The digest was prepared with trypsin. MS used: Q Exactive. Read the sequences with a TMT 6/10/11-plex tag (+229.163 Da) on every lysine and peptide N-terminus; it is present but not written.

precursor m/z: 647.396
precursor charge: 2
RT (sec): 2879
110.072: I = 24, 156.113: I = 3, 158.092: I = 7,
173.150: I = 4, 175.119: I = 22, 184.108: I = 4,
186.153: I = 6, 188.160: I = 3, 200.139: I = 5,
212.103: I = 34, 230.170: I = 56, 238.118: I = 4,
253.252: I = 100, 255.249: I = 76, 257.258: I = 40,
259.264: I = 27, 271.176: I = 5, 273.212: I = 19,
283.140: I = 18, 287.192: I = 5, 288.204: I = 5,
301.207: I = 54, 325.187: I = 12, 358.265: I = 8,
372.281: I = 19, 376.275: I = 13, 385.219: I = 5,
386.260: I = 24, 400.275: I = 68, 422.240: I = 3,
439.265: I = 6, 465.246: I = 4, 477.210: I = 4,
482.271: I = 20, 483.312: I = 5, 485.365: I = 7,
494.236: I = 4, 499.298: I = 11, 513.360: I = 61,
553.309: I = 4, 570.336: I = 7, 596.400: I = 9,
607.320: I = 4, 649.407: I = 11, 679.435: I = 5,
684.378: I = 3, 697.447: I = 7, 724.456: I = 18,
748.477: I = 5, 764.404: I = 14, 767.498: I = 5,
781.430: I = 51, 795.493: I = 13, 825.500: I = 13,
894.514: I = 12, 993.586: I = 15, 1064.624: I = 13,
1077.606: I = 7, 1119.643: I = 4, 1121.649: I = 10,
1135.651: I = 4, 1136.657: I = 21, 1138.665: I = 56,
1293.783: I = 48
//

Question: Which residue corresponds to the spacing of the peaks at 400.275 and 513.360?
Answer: The gap amounts to 113.085; the matching residue is leucine or isoleucine (L/I) at residue mass 113.084.

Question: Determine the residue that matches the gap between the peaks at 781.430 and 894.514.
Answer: The gap comes to 113.084. The residue that fits is leucine or isoleucine (L/I), residue mass 113.084.

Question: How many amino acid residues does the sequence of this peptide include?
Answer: 10 residues.

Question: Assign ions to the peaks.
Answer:
175.12 y1
288.20 y2
499.30 y4
570.34 y5
684.38 y6
781.43 y7
894.51 y8
993.59 y9
301.21 b1
400.28 b2
513.36 b3
724.46 b5
795.49 b6
158.09 y1-17
271.18 y2-17
385.22 y3-17
482.27 y4-17
553.31 y5-17
764.40 y7-17
273.21 a1
372.28 a2
485.37 a3
767.50 a6
1293.78 precursor
283.14 internal PNA
325.19 internal IPN
494.24 internal PNAPN
607.32 internal PNAPNL
230.17 tag ion

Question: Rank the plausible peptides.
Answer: AVIPNAPNLR, 0.99

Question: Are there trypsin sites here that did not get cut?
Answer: It has none.

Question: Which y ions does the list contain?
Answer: y1, y2, y4, y5, y6, y7, y8 and y9.

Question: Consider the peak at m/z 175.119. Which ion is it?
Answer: It is y1 at m/z 175.119: the last residue (R), charge 1+.

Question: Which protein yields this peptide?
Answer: Mitochondrial peripheral inner membrane protein (KIW84_051391, A0A9D4WPD0, Pisum sativum), residues 129 to 138; number of other genes with the same peptide: 1.